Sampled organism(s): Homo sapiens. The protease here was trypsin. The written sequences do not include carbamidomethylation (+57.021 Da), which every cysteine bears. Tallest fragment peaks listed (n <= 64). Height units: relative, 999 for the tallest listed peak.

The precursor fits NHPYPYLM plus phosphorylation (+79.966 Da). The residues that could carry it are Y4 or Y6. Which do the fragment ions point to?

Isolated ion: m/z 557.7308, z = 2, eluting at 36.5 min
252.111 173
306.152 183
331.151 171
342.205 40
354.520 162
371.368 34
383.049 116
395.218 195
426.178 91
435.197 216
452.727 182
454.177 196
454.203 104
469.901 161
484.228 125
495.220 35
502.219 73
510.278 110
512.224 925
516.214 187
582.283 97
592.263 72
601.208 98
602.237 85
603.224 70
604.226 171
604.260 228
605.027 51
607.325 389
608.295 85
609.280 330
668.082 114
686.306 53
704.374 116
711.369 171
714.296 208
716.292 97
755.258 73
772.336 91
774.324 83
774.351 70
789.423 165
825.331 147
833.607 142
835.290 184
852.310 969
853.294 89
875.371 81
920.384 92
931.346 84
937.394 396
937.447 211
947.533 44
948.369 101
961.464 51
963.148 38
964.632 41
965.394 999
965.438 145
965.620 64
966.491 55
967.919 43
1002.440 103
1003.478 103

With the modification at Y6, the peptide reads NHPYPY[+79.9663]LM. A modification at Y6 accounts for b4 at 512.224, y4 at 603.224 and b5 at 609.280, whereas one at Y4 does not.

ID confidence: 95%
What each peak is: [(603.224, "y4"), (252.111, "b2"), (512.224, "b4"), (609.280, "b5"), (852.310, "b6"), (965.394, "b7"), (331.151, "b3-H2O"), (835.290, "b6-NH3"), (948.369, "b7-NH3"), (484.228, "a4"), (937.394, "a7"), (454.177, "PY[+79.9663]L internal"), (601.208, "PYPY[+79.9663] internal"), (714.296, "PYPY[+79.9663]L internal")]